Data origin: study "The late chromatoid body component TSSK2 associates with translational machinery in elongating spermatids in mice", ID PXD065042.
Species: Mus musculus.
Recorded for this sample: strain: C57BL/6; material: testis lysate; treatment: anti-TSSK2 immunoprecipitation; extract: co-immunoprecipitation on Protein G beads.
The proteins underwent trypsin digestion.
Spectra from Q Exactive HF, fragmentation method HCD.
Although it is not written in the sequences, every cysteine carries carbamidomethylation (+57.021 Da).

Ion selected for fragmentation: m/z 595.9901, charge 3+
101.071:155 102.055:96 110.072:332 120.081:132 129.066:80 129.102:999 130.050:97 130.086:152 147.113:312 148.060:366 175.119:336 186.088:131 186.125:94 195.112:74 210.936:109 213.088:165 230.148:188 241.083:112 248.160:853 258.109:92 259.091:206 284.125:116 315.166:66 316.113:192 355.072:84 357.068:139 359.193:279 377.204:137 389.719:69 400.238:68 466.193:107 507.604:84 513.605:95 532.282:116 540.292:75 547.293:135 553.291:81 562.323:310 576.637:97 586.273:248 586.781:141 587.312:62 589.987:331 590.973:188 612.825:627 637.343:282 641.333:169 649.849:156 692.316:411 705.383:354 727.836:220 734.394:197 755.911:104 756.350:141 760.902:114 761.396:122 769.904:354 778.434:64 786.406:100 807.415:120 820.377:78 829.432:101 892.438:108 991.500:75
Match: RSRPLNAVSQDGKETK (confidence 0.99)
Modified residues: none
Chemical formula: C73H128N26O26
Theoretical neutral mass: 1784.9493 Da
Measured neutral mass: 1784.948 Da
Order not fixed by the main ion series: R1-R3, P4-A7, S9-D11
Explained peaks: {"immonium Q": 101.071, "immonium E": 102.055, "y1-H2O": 129.102, "y1-NH3": 130.086, "y1": 147.113, "y2-H2O": 230.148, "y2": 248.160, "int(VSQ)": 315.166, "y3-H2O": 359.193, "y3": 377.204, "b7-NH3^2": 389.719, "b3": 400.238, "y5": 562.323, "p-H2O^3": 589.987, "b11^2": 612.825, "b12^2": 641.333, "b13^2": 705.383, "b14-H2O^2": 760.902, "b14-NH3^2": 761.396, "b14^2": 769.904, "b7-NH3": 778.434, "y8": 892.438, "y9": 991.500}